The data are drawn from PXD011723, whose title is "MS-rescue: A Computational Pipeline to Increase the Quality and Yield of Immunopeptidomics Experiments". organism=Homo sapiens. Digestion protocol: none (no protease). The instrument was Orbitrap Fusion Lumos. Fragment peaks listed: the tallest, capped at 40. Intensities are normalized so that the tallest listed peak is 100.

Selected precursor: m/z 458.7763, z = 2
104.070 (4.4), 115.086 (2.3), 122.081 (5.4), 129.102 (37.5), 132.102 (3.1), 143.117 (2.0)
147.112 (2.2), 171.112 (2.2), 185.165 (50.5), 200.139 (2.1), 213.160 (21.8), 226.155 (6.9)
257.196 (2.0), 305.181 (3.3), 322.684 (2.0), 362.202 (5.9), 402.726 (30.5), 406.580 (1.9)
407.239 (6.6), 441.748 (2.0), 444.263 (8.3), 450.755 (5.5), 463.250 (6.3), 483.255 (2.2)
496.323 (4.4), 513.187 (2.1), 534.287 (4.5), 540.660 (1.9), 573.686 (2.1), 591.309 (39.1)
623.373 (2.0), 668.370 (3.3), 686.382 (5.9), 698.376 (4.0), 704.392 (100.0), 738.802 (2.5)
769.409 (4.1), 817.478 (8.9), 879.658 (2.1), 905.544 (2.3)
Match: VILGATGTGK - 99%
Modifications: none
Calculated monoisotopic mass: 915.5389 Da
Share of listed intensity explained: 71%
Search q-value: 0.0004
Protein's organism: Homo sapiens
Neutral mass: 915.538 Da
Peak annotations:
- y8+, 704.39
- a2+, 185.17
- y7+, 591.31
- y1-H2O+, 129.10
- b2+, 213.16
- y9+, 817.48
- y5+, 463.25
- y8-H2O+, 686.38
- y4+, 362.20
- y6+, 534.29
- y3+, 305.18
- y1+, 147.11
- int. LG, 171.11
- int. LG-CO, 143.12